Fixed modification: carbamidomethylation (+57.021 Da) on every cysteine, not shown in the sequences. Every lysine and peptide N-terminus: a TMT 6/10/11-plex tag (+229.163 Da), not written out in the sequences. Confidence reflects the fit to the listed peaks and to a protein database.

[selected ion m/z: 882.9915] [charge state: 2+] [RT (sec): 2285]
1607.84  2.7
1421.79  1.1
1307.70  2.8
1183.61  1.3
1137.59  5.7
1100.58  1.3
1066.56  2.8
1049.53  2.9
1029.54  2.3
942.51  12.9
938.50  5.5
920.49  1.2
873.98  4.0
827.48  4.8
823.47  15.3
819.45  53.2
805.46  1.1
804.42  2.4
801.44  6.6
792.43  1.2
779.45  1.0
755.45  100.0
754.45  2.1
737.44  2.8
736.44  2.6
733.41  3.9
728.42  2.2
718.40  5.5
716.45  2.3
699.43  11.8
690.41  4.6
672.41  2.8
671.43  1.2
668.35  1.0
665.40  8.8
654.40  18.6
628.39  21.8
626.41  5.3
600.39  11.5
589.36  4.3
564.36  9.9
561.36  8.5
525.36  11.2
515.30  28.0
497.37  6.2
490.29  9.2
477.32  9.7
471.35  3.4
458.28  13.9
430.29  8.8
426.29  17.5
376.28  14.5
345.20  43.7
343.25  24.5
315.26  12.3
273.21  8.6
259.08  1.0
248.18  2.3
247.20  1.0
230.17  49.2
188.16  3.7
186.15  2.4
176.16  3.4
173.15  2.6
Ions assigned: 376.28 [y1+ +K], 477.32 [y2+ +T], 564.36 [y3+ +S], 665.40 [y4+ +T], 736.44 [y5+ +A], 823.47 [y6+ +S], 938.50 [y7+ +D], 1066.56 [y8+ +Q], 1137.59 [y9+ +A], 1307.70 [y11+ +GL], 345.20 [b1+ +D], 458.28 [b2+ +L], 515.30 [b3+ +G], 628.39 [b4+ +L], 699.43 [b5+ +A], 827.48 [b6+ +Q], 942.51 [b7+ +D], 1029.54 [b8+ +S], 1100.58 [b9+ +A], 805.46 [y6-H2O+], 920.49 [y7-H2O+], 1049.53 [y8-NH3+], 1183.61 [b10-H2O+], 430.29 [a2+], 600.39 [a4+], 671.43 [a5+], 873.98 [prec-H2O++], 230.17 [intact tag]
Proposed peptides:
1. DLGLAQDSATSTK [almost certain]
Elemental formula: C69[13C]8H131N17[15N]2O27 | Monoisotopic mass: 1763.9671 Da | Matched intensity: 47% | Species: Mus musculus | Measured neutral mass: 1763.968 Da | Order taken from the database: none

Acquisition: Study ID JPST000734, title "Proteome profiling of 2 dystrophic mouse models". Derived from Mus musculus. Experimental condition: strain: C57BL/6 background; material: tibialis anterior muscle; health: mixed: healthy and Duchenne muscular dystrophy models; time: 80 weeks of age; multiplexed genotypes: wild type, mdx, mdx52 (3 mice each); fraction: IEF fraction 20. Digestion of the proteins employed trypsin. Acquisition: HCD on Q Exactive.